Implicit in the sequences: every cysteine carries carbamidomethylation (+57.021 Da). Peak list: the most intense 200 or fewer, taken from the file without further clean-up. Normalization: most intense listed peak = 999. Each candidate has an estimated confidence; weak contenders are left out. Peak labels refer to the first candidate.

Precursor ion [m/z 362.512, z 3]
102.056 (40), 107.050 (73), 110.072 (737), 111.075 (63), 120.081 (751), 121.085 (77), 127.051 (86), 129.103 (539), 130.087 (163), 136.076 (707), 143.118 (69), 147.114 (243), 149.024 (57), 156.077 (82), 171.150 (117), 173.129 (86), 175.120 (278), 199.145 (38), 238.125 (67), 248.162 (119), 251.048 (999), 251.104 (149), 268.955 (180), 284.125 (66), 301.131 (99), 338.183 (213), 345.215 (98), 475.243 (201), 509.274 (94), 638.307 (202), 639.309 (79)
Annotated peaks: 175.120 y1, 338.183 y2, 475.243 y3, 238.125 y3++, 638.307 y4, 284.125 b3-NH3, 301.131 int. YH, 110.072 imm. H, 120.081 imm. F, 136.076 imm. Y, 111.075 imm. H 13C, 121.085 imm. F 13C, 639.309 y4 13C
First choice: KGDFYHYR
Confidence in the match: 99%
Modified residues: none | Elemental formula: C51H68N14O13 | Calculated mass: 1084.5090 Da | Intensity explained: 52% | Cleavages seen: 4 of 7 | Protein: Complement C5 (C5, A0A9L0RMF3) | Residues: 1320-1327 | Precursor neutral mass: 1084.514 Da

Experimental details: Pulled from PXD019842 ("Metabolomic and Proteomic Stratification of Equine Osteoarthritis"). The sample is from Equus caballus. Sample details: material: synovial fluid; extract: ProteoMiner depleted. Enzyme: trypsin. Instrument used: Q Exactive.